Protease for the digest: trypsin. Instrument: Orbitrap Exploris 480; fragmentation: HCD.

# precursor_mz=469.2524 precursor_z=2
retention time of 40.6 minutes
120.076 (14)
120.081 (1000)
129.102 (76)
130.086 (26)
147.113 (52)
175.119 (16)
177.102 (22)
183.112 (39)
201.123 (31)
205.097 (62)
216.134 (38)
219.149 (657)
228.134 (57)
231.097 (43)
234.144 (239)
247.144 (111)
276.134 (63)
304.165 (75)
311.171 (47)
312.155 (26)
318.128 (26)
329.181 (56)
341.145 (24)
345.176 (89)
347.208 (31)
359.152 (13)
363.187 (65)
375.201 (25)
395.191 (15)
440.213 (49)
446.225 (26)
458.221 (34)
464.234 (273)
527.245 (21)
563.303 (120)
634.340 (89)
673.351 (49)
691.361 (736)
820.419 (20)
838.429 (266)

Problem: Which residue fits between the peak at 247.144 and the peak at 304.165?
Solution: The gap amounts to 57.021; the matching residue is glycine (G) at residue mass 57.021.

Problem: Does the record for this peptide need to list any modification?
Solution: No, there is none to report.

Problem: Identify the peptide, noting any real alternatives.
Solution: VFGAVTESK - 99%

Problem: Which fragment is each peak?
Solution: imm. F at 120.081; y7 at 691.361; a2 at 219.149; y4 at 464.234; y8 at 838.429; y2 at 234.144; y5 at 563.303; b2 at 247.144; y6 at 634.340; y3-H2O at 345.176; y1-H2O at 129.102; b3 at 304.165; y3 at 363.187; internal FGA at 276.134; internal FG at 205.097; internal GAV at 228.134; internal GAVT at 329.181; y1 at 147.113; y7-H2O at 673.351; internal TE at 231.097; internal VT-H2O at 183.112; y2-H2O at 216.134; internal VT at 201.123; a4 at 347.208; y4-H2O at 446.225; y1-NH3 at 130.086; internal TES at 318.128; b4 at 375.201; internal FG-CO at 177.102; y8-H2O at 820.419

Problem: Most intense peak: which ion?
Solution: The signal at m/z 120.081 corresponds to imm. F, namely the immonium ion of phenylalanine.

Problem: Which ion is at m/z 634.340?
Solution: m/z 634.340 represents y6, namely the last 6 residues (AVTESK), charge 1+.